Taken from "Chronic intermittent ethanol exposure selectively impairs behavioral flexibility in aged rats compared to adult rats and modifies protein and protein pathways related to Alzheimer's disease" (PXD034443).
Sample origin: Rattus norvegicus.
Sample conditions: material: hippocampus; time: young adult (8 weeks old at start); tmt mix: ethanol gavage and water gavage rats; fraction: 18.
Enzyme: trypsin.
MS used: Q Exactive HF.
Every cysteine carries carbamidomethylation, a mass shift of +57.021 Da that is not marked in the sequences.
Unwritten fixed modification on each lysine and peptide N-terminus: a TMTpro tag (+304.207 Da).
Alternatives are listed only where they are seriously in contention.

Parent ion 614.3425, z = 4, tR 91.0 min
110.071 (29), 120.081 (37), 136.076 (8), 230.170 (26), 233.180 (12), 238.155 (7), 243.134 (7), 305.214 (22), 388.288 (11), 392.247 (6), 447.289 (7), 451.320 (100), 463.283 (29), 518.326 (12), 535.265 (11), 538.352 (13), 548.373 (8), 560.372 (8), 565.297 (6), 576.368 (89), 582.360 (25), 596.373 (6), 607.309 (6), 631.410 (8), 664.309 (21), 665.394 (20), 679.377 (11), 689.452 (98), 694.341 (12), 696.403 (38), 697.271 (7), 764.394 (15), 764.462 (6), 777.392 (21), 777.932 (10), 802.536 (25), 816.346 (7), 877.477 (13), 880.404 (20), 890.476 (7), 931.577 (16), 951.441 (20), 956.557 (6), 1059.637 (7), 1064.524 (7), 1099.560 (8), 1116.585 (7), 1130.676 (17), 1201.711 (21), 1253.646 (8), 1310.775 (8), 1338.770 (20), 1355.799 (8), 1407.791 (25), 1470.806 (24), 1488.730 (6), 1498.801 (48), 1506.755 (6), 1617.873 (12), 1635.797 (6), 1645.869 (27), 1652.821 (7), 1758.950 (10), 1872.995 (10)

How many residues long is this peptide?
A total of 16 residues.

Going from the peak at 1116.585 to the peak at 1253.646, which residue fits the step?
Delta = 137.061; match: histidine (H) (residue mass 137.059).

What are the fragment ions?
mz,ion
451.32,y_1
582.36,y_2
696.40,y_3
956.56,y_5
1116.59,y_6
1253.65,y_7
1652.82,y_11
392.25,b_1
463.28,b_2
576.37,b_3
689.45,b_4
802.54,b_5
931.58,b_6
1059.64,b_7
1130.68,b_8
1201.71,b_9
1338.77,b_10
1498.80,b_11
1645.87,b_12
1758.95,b_13
1873.00,b_14
679.38,y_3-NH3
1099.56,y_6-NH3
1506.76,y_10-NH3
1635.80,y_11-NH3
548.37,a_3
1310.78,a_10
1470.81,a_11
1617.87,a_12
243.13,internal LE
110.07,H immonium
120.08,F immonium
305.21,whole tag

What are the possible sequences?
SALLLEQAAHCFINMK [99%]
Likely co-fragmented peptide: MEEADALIESLCR (3+), giving y_4 535.27, b_2 565.30, y_5 664.31, b_3 694.34, y_6 777.39, b_5 880.40, y_7 890.48, b_6 951.44, b_7 1064.52